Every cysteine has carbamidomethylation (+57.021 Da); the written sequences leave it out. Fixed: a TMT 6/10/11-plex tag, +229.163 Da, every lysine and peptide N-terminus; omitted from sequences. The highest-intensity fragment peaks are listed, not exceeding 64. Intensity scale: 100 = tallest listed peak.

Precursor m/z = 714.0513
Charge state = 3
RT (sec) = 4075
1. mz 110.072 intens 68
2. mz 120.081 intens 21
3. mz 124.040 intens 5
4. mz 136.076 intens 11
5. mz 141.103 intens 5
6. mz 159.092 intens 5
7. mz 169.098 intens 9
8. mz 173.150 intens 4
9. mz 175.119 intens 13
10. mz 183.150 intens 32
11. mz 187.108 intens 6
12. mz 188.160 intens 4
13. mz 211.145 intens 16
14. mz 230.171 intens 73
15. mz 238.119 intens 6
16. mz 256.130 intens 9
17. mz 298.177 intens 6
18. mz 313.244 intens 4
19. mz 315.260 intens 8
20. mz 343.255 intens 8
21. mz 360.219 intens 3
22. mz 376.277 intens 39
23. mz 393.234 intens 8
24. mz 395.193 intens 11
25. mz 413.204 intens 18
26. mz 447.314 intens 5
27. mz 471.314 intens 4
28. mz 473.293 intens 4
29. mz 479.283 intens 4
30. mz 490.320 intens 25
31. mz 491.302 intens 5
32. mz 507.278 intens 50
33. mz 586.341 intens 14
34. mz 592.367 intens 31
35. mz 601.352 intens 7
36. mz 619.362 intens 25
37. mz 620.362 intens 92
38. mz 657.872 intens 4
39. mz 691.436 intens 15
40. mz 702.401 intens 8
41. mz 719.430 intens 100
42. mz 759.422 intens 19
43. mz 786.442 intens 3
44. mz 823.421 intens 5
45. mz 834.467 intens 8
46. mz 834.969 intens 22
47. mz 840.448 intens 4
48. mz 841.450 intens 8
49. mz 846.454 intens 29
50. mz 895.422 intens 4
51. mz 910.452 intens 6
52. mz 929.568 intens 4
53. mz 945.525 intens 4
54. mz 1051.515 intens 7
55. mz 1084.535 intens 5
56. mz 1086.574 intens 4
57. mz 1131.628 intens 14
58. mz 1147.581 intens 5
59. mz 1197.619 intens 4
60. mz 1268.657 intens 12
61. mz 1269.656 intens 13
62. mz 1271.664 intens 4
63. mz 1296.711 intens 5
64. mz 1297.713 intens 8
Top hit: YNLVPISDVSGM(+15.99)ENK
How sure: confident
Chemical formula: C88[13C]8H156N20[15N]2O30S; Intensity explained: 68%; Backbone bonds with an ion: 11 of 14; Organism: Drosophila melanogaster; Neutral mass: 2139.132 Da; Residues the ladder does not order: P5-I6, S7-D8, G11-M12
Fragment annotation:
* 136.076 = immonium Y
* 169.098 = internal VS-H2O
* 183.150 = internal PI-CO
* 187.108 = internal VS
* 211.145 = internal PI
* 230.171 = cleaved tag
* 298.177 = internal PIS
* 376.277 = y1
* 393.234 = b1
* 413.204 = internal PISD
* 473.293 = y2-NH3
* 479.283 = a2
* 490.320 = y2
* 507.278 = b2
* 592.367 = a3
* 601.352 = y3-H2O
* 619.362 = y3
* 620.362 = b3
* 691.436 = a4
* 702.401 = b4-NH3
* 719.430 = b4
* 759.422 = y5-CH4SO
* 823.421 = y5
* 846.454 = y6-CH4SO
* 910.452 = y6
* 929.568 = b6
* 945.525 = y7-CH4SO
* 1131.628 = b8
* 1147.581 = y9-CH4SO

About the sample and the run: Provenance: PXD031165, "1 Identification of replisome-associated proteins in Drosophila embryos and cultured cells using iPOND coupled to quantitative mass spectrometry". The sample comes from Drosophila melanogaster. The sample: extract: iPOND streptavidin pull-down of EdU-labelled nascent chromatin; multiplexed conditions: EdU pulse and thymidine chase replicates. Proteins were proteolysed with trypsin. How were the ions fragmented? By HCD.